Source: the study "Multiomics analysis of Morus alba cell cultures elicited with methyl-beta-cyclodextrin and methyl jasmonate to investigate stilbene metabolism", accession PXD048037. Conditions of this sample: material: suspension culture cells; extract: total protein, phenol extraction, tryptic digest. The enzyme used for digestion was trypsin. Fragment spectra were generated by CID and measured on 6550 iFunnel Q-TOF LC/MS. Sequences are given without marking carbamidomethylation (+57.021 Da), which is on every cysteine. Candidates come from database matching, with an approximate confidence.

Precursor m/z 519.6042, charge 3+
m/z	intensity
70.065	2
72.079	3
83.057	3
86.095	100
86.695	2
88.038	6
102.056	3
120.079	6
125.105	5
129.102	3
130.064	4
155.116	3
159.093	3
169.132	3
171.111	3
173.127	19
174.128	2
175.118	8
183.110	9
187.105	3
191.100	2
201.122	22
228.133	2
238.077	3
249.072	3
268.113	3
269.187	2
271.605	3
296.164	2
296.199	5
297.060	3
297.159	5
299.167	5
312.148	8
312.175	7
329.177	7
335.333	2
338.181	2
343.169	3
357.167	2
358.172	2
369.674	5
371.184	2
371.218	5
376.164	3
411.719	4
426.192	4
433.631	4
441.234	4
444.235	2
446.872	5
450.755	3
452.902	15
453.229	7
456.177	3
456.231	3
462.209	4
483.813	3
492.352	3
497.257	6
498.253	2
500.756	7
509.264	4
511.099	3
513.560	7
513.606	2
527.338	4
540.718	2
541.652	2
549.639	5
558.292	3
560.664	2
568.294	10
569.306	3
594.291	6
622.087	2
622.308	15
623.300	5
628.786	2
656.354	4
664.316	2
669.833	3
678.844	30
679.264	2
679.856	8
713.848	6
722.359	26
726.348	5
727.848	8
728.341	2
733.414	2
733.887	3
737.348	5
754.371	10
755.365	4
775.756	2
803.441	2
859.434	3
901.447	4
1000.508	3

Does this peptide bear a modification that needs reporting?
No, there is none to report.

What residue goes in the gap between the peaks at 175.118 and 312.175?
The gap amounts to 137.057; the matching residue is histidine (H) at residue mass 137.059.

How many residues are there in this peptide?
The peptide has 14 residues.

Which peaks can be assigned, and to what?
175.118 y1; 312.175 y2; 497.257 y4; 568.294 y5; 754.371 y6; 901.447 y7; 1000.508 y8; 500.756 y8++; 622.308 y11++; 678.844 y12++; 722.359 y13++; 201.122 b2; 656.354 b7; 803.441 b8; 737.348 y6-NH3; 669.833 y12-H2O++; 713.848 y13-NH3++; 183.110 b2-H2O; 296.199 b3-H2O; 173.127 a2; 513.606 prec-H2O+++; 171.111 internal-LG; 228.133 internal-LGG; 72.079 imm(V); 86.095 imm(L/I); 120.079 imm(F); 159.093 imm(W)

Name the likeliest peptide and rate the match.
LSLGGEVFWAGQHR
Match confidence: 99%

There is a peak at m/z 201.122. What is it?
The identity of the m/z 201.122 peak is b2: the first 2 residues (LS), charge 1+.